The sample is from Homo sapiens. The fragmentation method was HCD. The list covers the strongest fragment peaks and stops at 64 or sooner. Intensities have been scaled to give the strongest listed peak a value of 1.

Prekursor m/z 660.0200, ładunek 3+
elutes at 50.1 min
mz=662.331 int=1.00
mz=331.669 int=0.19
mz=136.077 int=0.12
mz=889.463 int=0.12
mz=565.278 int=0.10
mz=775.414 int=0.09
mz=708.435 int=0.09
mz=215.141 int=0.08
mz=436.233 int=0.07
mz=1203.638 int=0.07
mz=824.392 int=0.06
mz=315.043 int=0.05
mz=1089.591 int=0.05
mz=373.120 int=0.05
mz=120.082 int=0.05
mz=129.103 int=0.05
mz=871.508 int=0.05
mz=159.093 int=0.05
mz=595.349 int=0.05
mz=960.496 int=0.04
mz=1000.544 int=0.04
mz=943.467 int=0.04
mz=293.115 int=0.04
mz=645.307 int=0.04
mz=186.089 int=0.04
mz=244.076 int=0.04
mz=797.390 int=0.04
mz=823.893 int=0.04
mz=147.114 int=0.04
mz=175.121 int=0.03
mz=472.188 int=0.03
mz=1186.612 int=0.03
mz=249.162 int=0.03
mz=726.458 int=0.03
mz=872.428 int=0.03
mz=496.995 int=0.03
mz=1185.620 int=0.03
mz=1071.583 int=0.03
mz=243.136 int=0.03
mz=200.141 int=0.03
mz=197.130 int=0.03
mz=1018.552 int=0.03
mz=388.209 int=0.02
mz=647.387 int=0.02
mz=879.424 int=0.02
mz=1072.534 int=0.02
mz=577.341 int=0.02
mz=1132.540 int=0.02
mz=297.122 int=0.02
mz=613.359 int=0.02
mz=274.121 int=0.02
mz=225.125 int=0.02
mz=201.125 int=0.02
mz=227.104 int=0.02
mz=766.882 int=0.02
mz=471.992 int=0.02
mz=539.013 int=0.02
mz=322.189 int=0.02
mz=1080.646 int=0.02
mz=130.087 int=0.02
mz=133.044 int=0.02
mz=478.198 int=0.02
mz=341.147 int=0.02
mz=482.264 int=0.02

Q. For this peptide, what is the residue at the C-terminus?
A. R (arginine).

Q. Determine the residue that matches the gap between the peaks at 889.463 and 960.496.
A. The peaks are 71.033 apart, matching alanine (A) with residue mass 71.037.

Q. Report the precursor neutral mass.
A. 1977.038 Da = 3 × (m/z − 1.00728).

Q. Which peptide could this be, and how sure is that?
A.
- [Carbamyl]-TKARLLYEANLPENFR, probability 0.90

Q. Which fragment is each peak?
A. 120.082 immonium F, 136.077 immonium Y, 175.121 y1, 186.089 int. AN, 200.141 int. KA, 227.104 int. PE, 293.115 int. YE, 322.189 y2, 331.669 y5++, 341.147 int. PEN, 388.209 y6++, 436.233 y3, 478.198 int. YEAN, 565.278 y4, 645.307 y5-NH3, 662.331 y5, 726.458 b6, 775.414 y6, 871.508 b7-H2O, 872.428 y7-NH3, 889.463 y7, 943.467 y8-NH3, 960.496 y8, 1071.583 b9-H2O, 1186.612 b10-NH3, 1203.638 b10

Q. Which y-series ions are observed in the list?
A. y1, y2, y3, y4, y5, y6, y7 and y8.

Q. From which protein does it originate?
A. Stromal membrane-associated protein 1 (SMAP1, Q8IYB5), residues 92 to 107.

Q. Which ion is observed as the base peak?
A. Peak at m/z 662.331, assigned y5: the last 5 residues (PENFR), charge 1+.

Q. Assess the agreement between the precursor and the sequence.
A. We calculate m/z 660.0217, so the error is -2.5 ppm.